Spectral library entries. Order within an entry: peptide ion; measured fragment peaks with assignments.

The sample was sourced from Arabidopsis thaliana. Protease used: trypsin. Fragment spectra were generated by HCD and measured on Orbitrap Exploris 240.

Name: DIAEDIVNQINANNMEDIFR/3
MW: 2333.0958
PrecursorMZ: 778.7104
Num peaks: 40
110.072 11
120.081 100 imm F
127.087 8
129.103 15
130.066 9
136.076 33
147.114 9
155.082 8
159.092 20
175.120 19 y1
183.150 10
197.129 8
200.140 8 int IN-CO
201.087 9 int AE
201.124 88 a2
211.144 8
226.590 49
228.135 19 int IN
229.118 31 b2
243.110 13 int NQ
300.157 12 b3
301.189 9
316.116 11 int AED
429.199 9 b4
498.337 10
544.228 12 b5
550.296 9 y4
569.378 8
679.344 14 y5
732.447 25
807.413 11
810.394 11 y6
891.470 7
924.419 12 y7
1038.474 17 y8
1109.495 10 y9
1206.534 8 y10-NH3
1223.545 30 y10
1224.563 14
1336.634 10 y11
Confidence: 0.99

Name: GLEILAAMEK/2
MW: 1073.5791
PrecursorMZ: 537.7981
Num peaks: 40
110.072 9
120.081 27
129.103 11 y1-H2O
130.066 4
130.087 5 y1-NH3
136.076 8
143.118 100 a2
147.113 14 y1
149.045 6
159.092 27
171.113 50 b2
197.130 7
199.181 5
201.124 7
215.140 12 int LE-CO
226.590 8
243.136 6 int LE
256.167 4 int LAA
258.148 7 y2-H2O
274.121 7 int AAM
276.158 8 y2
281.052 7
283.051 4
283.113 4
299.065 5
300.064 5
300.157 24 b3
335.141 12
352.167 5
407.199 12 y3
413.238 5 b4
416.041 5
478.234 16 y4
500.265 4
549.272 24 y5
553.372 9
662.356 32 y6
707.307 4
775.439 18 y7
904.484 18 y8
Confidence: 0.99